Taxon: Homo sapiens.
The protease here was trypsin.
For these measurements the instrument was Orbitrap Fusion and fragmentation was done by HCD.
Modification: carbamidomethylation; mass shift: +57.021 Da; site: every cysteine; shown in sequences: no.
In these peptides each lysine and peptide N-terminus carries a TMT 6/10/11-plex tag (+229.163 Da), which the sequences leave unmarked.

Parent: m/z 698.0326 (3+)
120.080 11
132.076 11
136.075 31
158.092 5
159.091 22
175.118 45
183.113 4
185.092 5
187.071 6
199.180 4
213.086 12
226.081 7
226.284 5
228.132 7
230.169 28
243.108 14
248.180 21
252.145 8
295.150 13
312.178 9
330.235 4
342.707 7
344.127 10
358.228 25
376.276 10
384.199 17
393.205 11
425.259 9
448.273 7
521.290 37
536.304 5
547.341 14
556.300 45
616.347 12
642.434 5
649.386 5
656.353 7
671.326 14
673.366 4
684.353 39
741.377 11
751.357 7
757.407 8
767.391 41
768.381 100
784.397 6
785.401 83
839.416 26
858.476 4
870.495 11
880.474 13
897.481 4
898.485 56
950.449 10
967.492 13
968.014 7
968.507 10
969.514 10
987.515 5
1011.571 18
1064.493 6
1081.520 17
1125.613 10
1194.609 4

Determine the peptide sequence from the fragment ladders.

At charge 3+, a precursor m/z of 698.0326 gives a neutral mass of 2091.076 Da.

y ladder (C-terminus first), start = water + proton (19.018):
y1 175.118: +156.100 = R
y2 312.178: +137.060 = H
y3 425.259: +113.081 = L/I
y4 556.300: +131.041 = M
y5 671.326: +115.026 = D
y6 768.381: +97.055 = P
y7 839.416: +71.035 = A
y9 1081.520: +242.104 = possibly N + Q
y10 1194.609: +113.089 = L/I
Going from the last y ion to the whole peptide (MH+): 897.47 = an open gap

Reading from the N-terminal end, the b series starts at a proton (1.007):
b1 358.228: +357.221 = Q with the terminal +229.16
b2 521.290: +163.062 = Y
b3 684.353: +163.063 = Y
b4 785.401: +101.048 = T
b5 898.485: +113.084 = L/I
b6 1011.571: +113.086 = L/I
b7 1125.613: +114.042 = N

Across the two ladders, b 1125.613 to the complement of y 839.416: 128.06 = Q

For the matched peptide, QYYTLLNQAPDMLHR, the calculated mass is 2091.077 Da. These steps cannot tell L from I.

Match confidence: 99%
Peak assignments: 175.12: y1, 312.18: y2, 425.26: y3, 556.30: y4, 671.33: y5, 768.38: y6, 839.42: y7, 1081.52: y9, 1194.61: y10, 358.23: b1, 521.29: b2, 684.35: b3, 785.40: b4, 898.49: b5, 1011.57: b6, 1125.61: b7, 158.09: y1-17, 295.15: y2-17, 751.36: y6-17, 950.45: y8-17, 1064.49: y9-17, 767.39: b4-18, 880.47: b5-18, 330.24: a1, 656.35: a3, 757.41: a4, 870.50: a5, 185.09: internal PD-28, 213.09: internal PD, 228.13: internal LN, 243.11: internal NQ, 344.13: internal PDM, 136.08: imm(Y), 230.17: whole tag